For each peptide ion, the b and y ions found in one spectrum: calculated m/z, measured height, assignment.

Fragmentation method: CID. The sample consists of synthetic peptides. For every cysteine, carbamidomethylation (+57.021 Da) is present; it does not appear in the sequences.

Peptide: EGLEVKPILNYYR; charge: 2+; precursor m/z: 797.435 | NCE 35
300.155, 2% "b3"
338.182, 1% "y2"
429.198, 5% "b4"
469.758, 1% "y7^2"
501.246, 2% "y3"
528.266, 5% "b5"
533.806, 4% "y8^2"
583.340, 6% "y9^2"
615.289, 4% "y4"
647.861, 2% "y10^2"
704.403, 3% "y11^2"
728.373, 5% "y5"
732.914, 16% "y12^2"
841.457, 2% "y6"
938.509, 100% "y7"
979.582, 2% "b9"
1066.604, 29% "y8"
1165.673, 10% "y9"
1294.715, 1% "y10"

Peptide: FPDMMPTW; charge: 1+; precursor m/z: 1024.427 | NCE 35
306.145, 2% "y2"
360.155, 9% "b3"
403.198, 35% "y3"
491.196, 14% "b4"
534.238, 13% "y4"
622.236, 100% "b5"
665.279, 5% "y5"
719.289, 5% "b6"
780.305, 2% "y6"
820.337, 29% "b7"
877.358, 8% "y7"

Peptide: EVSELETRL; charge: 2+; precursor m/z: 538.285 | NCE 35
229.118, 11% "b2"
259.650, 2% "y4^2"
288.203, 14% "y2"
316.150, 2% "b3"
380.714, 2% "y6^2"
389.251, 50% "y3"
424.230, 19% "y7^2"
445.193, 9% "b4"
472.738, 100% "b8^2"
473.764, 5% "y8^2"
518.293, 73% "y4"
558.277, 7% "b5"
631.377, 45% "y5"
687.320, 6% "b6"
760.420, 10% "y6"
788.367, 3% "b7"
847.452, 42% "y7"
944.468, 9% "b8"

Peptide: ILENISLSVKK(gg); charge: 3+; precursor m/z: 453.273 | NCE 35
227.175, 27% "b2"
244.663, 4% "y3^2"
261.156, 6% "y1"
288.179, 9% "y4^2"
344.721, 11% "y5^2"
356.218, 3% "b3"
388.237, 11% "y6^2"
389.251, 13% "y2"
444.779, 7% "y7^2"
470.261, 5% "b4"
488.319, 10% "y3"
501.801, 9% "y8^2"
549.332, 2% "b10^2"
566.322, 100% "y9^2"
575.351, 40% "y4"
583.345, 10% "b5"
622.864, 92% "y10^2"
670.377, 6% "b6"
688.435, 15% "y5"
775.467, 11% "y6"
783.461, 3% "b7"
888.551, 2% "y7"

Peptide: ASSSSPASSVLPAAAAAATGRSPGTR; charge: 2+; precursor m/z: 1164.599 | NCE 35
420.173, 4% "b5"
430.241, 47% "y4"
517.225, 27% "b6"
588.262, 4% "b7"
629.337, 2% "y14^2"
673.374, 4% "y6"
675.294, 9% "b8"
677.863, 13% "y15^2"
730.395, 9% "y7"
734.405, 22% "y16^2"
762.326, 4% "b9"
783.939, 13% "y17^2"
827.455, 20% "y18^2"
831.443, 7% "y8"
861.395, 7% "b10"
870.971, 9% "y19^2"
902.480, 7% "y9"
906.466, 7% "b21^2"
955.016, 82% "y21^2"
973.517, 7% "y10"
974.479, 11% "b11"
998.508, 40% "b23^2"
1027.019, 31% "b24^2"
1042.048, 24% "y23^2"
1044.554, 9% "y11"
1071.532, 4% "b12"
1077.543, 7% "b25^2"
1085.564, 29% "y24^2"
1115.592, 18% "y12"
1129.080, 16% "y25^2"
1142.569, 100% "b13"
1186.629, 4% "y13"
1213.606, 4% "b14"
1257.666, 4% "y14"
1284.643, 2% "b15"
1354.719, 36% "y15"
1355.680, 29% "b16"
1426.717, 9% "b17"
1467.803, 9% "y16"
1497.754, 2% "b18"
1566.871, 4% "y17"
1653.903, 4% "y18"
1811.925, 22% "b21"
1898.957, 22% "b22"

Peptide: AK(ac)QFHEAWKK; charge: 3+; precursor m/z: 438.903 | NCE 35
147.113, 7% "y1"
242.150, 40% "b2"
259.142, 2% "b4^2"
266.666, 1% "y4^2"
275.208, 2% "y2"
327.672, 15% "b5^2"
331.187, 1% "y5^2"
370.208, 9% "b3"
392.193, 15% "b6^2"
399.716, 14% "y6^2"
427.711, 12% "b7^2"
461.287, 4% "y3"
473.251, 29% "y7^2"
517.277, 4% "b4"
520.751, 7% "b8^2"
532.324, 11% "y4"
537.280, 100% "y8^2"
584.799, 9% "b9^2"
622.333, 51% "y9^2"
654.336, 3% "b5"
661.367, 13% "y5"
783.378, 2% "b6"
798.426, 3% "y6"
854.416, 5% "b7"
945.494, 2% "y7"
1040.495, 15% "b8"

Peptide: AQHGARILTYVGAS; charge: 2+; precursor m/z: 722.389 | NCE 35
333.177, 3% "y4"
337.162, 1% "b3"
424.248, 1% "b8^2"
465.220, 3% "b5"
474.772, 5% "b9^2"
496.240, 3% "y5"
556.304, 38% "b10^2"
597.288, 9% "y6"
605.838, 67% "b11^2"
621.322, 3% "b6"
622.841, 20% "y12^2"
634.349, 49% "b12^2"
669.867, 100% "b13^2"
734.406, 2% "b7"
847.490, 16% "b8"
948.537, 8% "b9"
979.557, 1% "y9"
1107.616, 5% "y11"
1111.601, 14% "b10"
1210.669, 4% "b11"
1244.675, 2% "y12"

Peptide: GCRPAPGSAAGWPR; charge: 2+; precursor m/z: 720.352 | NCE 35
218.059, 2% "b2"
272.172, 6% "y2"
374.160, 26% "b3"
427.701, 5% "b9^2"
449.730, 7% "y9^2"
458.251, 2% "y3"
463.219, 2% "b10^2"
471.213, 1% "b4"
485.249, 1% "y10^2"
491.730, 3% "b11^2"
515.273, 5% "y4"
533.775, 5% "y11^2"
542.250, 5% "b5"
584.769, 3% "b12^2"
586.310, 4% "y5"
611.826, 8% "y12^2"
633.296, 2% "b13^2"
639.303, 2% "b6"
657.347, 8% "y6"
691.841, 7% "y13^2"
696.325, 5% "b7"
744.379, 3% "y7"
783.357, 2% "b8"
801.400, 4% "y8"
854.394, 3% "b9"
898.453, 35% "y9"
925.431, 6% "b10"
969.490, 6% "y10"
982.452, 13% "b11"
1066.543, 100% "y11"
1168.532, 23% "b12"
1265.584, 4% "b13"

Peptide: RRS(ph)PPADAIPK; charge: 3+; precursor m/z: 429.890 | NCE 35
147.113, 2% "y1"
157.108, 4% "b2^2"
240.608, 18% "b3^2"
244.166, 33% "y2"
272.160, 2% "y5^2"
356.205, 6% "y7^2"
357.250, 2% "y3"
373.179, 4% "b6^2"
404.732, 100% "y8^2"
466.211, 34% "b8^2"
480.208, 10% "b3"
522.753, 37% "b9^2"
543.314, 8% "y5"
566.282, 3% "y10^2"
571.279, 5% "b10^2"
614.351, 1% "y6"
711.404, 4% "y7"
808.456, 10% "y8"
931.415, 2% "b8"

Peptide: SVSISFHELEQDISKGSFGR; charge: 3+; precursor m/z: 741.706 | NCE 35
274.140, 2% "b3"
326.182, 1% "y6^2"
369.698, 4% "y7^2"
426.240, 7% "y8^2"
466.241, 2% "y4"
483.754, 1% "y9^2"
523.262, 22% "y5"
547.783, 7% "y10^2"
612.304, 2% "y11^2"
621.324, 1% "b6"
651.357, 9% "y6"
668.846, 7% "y12^2"
686.823, 3% "b12^2"
733.368, 10% "y13^2"
738.389, 1% "y7"
758.383, 2% "b7"
801.897, 38% "y14^2"
851.473, 4% "y8"
875.431, 27% "y15^2"
887.426, 2% "b8"
918.947, 80% "y16^2"
966.500, 4% "y9"
975.489, 18% "y17^2"
1000.510, 2% "b9"
1019.005, 100% "y18^2"
1025.000, 1% "b19^2"
1094.559, 2% "y10"
1129.552, 5% "b10"
1223.601, 2% "y11"
1257.611, 2% "b11"
1336.686, 1% "y12"
1372.638, 5% "b12"
1485.722, 2% "b13"

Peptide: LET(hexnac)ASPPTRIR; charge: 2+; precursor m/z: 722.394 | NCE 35
243.134, 3% "b2"
288.203, 2% "y2"
370.232, 11% "y6^2"
413.748, 5% "y7^2"
449.267, 3% "y8^2"
578.796, 2% "b9^2"
601.330, 100% "y9^2"
642.405, 4% "y5"
665.852, 6% "y10^2"
705.330, 23% "b5"
739.457, 25% "y6"
802.383, 1% "b6"
826.489, 3% "y7"
897.526, 3% "y8"
1000.483, 1% "b8"
1156.584, 3% "b9"
1201.654, 29% "y9"
1269.668, 11% "b10"

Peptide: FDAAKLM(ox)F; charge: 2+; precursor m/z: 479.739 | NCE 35
166.086, 16% "y1"
263.103, 53% "b2"
313.122, 4% "y2"
334.140, 17% "b3"
348.691, 3% "y6^2"
397.199, 14% "b7^2"
405.177, 9% "b4"
406.205, 2% "y7^2"
426.206, 4% "y3"
554.301, 13% "y4"
625.338, 25% "y5"
646.356, 4% "b6"
696.375, 100% "y6"
793.391, 22% "b7"
811.402, 12% "y7"